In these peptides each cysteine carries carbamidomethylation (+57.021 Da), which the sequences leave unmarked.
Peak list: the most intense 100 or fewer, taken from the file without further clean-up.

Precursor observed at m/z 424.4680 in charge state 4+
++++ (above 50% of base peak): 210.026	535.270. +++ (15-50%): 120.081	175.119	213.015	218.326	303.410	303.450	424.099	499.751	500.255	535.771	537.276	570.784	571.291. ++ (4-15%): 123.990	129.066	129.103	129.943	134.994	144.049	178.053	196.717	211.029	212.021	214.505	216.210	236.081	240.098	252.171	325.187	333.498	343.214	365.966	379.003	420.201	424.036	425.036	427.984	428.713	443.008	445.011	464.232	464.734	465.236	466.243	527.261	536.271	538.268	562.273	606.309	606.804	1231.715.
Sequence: QQLNAAAAAHEMQRR, almost certain
Mods: none | Molecular formula: C68H115N27O22S | Matched intensity: 44% | Backbone bonds with an ion: 7 of 14 | Species: Drosophila virilis | Order not shown by the fragments: Q1-N4, H10-R14
What each peak is: y1 = 175.12 | b2-NH3 = 240.10 | y6-NH3^2 = 420.20 | y6^2 = 428.71 | y7^2 = 464.23 | y7^2 M+1 = 464.73 | y7^2 M+2 = 465.24 | b4-H2O = 466.24 | y8^2 = 499.75 | y8^2 M+1 = 500.26 | y9^2 = 535.27 | y9^2 M+1 = 535.77 | y9^2 M+2 = 536.27 | b5-H2O = 537.28 | b5-NH3 = 538.27 | y10-NH3^2 = 562.27 | y10^2 = 570.78 | y11^2 = 606.31

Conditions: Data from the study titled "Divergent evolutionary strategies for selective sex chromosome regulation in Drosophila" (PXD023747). The sample comes from Drosophila virilis. The study asks how the dosage compensation complex selects X-chromosome binding sites in Drosophila virilis compared with D. melanogaster. FLAG-tagged virilis MSL2 was affinity-purified and its interacting proteins identified by label-free mass spectrometry against FLAG-only control pull-downs, with 4 biological replicates each. The sample: treatment: FLAG-only control pull-down; extract: anti-FLAG affinity purification, on-bead tryptic digest. The digest was prepared with trypsin. Instrument: Q Exactive HF (fragmentation by HCD).